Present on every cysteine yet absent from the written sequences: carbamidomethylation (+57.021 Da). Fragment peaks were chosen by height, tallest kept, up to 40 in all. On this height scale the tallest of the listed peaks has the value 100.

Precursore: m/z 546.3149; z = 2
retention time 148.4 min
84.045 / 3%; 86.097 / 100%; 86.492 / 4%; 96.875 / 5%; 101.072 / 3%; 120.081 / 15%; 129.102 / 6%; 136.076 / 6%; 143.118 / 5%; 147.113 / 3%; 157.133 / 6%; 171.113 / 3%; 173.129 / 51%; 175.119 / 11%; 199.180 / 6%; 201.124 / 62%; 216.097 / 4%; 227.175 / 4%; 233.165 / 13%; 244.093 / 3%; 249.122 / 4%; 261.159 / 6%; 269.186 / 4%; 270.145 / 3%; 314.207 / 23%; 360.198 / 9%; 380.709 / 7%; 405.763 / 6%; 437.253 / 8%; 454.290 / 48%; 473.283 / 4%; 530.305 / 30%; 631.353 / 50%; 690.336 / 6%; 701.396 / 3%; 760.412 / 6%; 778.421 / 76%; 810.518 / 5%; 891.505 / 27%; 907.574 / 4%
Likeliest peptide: SLIFTGIANR [confident, 99%]
Modifications: none
Chemical formula: C49H82N14O14
Explained intensity: 81%
Bonds covered: 7 of 9
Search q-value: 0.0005
Precursor neutral mass: 1090.615 Da
Residues whose order the peaks leave open: S1-L2, A8-N9
Assigned peaks:
| m/z | ion |
|---|---|
| 175.119 | y1 |
| 360.198 | y3 |
| 473.283 | y4 |
| 530.305 | y5 |
| 631.353 | y6 |
| 778.421 | y7 |
| 891.505 | y8 |
| 201.124 | b2 |
| 314.207 | b3 |
| 760.412 | y7-H2O |
| 380.709 | y7-H2O²⁺ |
| 437.253 | y8-H2O²⁺ |
| 173.129 | a2 |
| 143.118 | internal GI-CO |
| 171.113 | internal GI |
| 199.180 | internal LI-CO |
| 227.175 | internal LI |
| 233.165 | internal IF-CO |
| 249.122 | internal FT |
| 261.159 | internal IF |
| 86.097 | Imm-L/I |
| 120.081 | Imm-F |

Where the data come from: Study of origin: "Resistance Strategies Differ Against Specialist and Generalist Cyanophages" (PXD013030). Recorded for this sample: organism: Synechococcus; treatment: cyanophage infection. Proteins were cut into peptides with trypsin. Spectra were recorded on Q Exactive using HCD fragmentation.